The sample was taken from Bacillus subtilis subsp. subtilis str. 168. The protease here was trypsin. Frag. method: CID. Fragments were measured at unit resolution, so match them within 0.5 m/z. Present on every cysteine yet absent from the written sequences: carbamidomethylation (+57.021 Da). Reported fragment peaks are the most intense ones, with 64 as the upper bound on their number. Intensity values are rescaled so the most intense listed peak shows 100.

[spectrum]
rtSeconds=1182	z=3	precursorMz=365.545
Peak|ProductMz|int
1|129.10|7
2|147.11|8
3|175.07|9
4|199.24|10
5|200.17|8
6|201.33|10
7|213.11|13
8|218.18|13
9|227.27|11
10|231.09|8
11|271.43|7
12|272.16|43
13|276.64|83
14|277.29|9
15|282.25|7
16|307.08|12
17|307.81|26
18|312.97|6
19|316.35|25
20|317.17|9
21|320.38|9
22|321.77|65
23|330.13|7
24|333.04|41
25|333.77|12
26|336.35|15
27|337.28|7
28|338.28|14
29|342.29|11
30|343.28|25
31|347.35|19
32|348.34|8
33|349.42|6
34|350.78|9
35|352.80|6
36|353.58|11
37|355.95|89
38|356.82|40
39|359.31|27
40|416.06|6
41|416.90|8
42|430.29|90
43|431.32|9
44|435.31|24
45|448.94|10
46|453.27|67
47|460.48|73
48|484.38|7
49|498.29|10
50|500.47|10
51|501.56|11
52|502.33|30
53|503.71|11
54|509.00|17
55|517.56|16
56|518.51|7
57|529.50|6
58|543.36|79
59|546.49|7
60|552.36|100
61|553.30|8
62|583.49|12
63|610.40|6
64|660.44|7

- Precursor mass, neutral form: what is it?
  1093.613 Da, i.e. (m/z − 1.00728) × 3.

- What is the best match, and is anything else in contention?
  KSTIIVDYR (almost certain)

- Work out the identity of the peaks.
  y1 175.07, y3²⁺ 227.27, b5²⁺ 272.16, y4²⁺ 276.64, b6²⁺ 321.77, y5²⁺ 333.04, y2 338.28, b4 430.29, b4 isotope 431.32, y3 453.27, b5 543.36, y4 552.36, y4 isotope 553.30